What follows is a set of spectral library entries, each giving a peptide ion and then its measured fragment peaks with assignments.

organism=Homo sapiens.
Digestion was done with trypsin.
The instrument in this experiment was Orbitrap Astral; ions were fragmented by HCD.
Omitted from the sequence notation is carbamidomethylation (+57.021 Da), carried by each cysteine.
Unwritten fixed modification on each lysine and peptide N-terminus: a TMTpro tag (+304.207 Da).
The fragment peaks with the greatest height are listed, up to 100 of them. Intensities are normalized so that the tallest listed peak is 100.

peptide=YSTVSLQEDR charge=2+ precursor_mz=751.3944
110.072 19
113.070 9
116.071 11
118.717 13
136.075 11 Y immonium
145.060 9
145.081 14
158.091 11 y1-NH3
168.083 9
175.119 100 y1
194.623 16
196.071 10
201.123 14
227.066 13
230.168 16
233.121 8
240.098 16
255.109 19
270.112 11
270.143 11
272.171 8
276.065 8
290.146 53 y2
298.137 8
305.212 14 intact tag
322.240 8
331.149 10
342.143 8
362.234 10
363.129 11
363.730 14
376.163 8
392.246 9
394.717 14
395.169 11
401.181 8 y3-H2O
401.211 12
402.179 16
402.220 10
406.207 12
408.231 10
432.155 8
434.255 8
440.282 30 a1
442.203 13
455.273 15
460.277 10
468.279 23 b1
512.206 17
534.329 9
547.246 12 y4
550.258 10
555.311 11 b2
586.326 27
594.289 8
607.287 8
651.403 9
656.356 37 b3
664.325 9
670.321 8
676.365 20
679.339 8
705.384 27
713.427 8
723.335 12
733.329 16
734.398 16
755.424 8 b4
772.435 17
791.049 34
798.427 8
824.446 12 b5-H2O
846.425 10 y7
850.475 17
863.447 9
876.481 29
919.453 14
931.443 10
990.538 16
1054.569 11
1080.498 10
1166.548 8
1167.527 10
1212.769 12
1269.626 7
1281.615 8
1311.643 12
1322.631 12
1324.639 11
1325.640 12
1331.634 10
1340.654 42
1341.651 89
1342.637 33
1344.680 28
1345.643 26
1346.660 43
1369.639 10
1370.655 11
1372.657 7
Certainty: near certain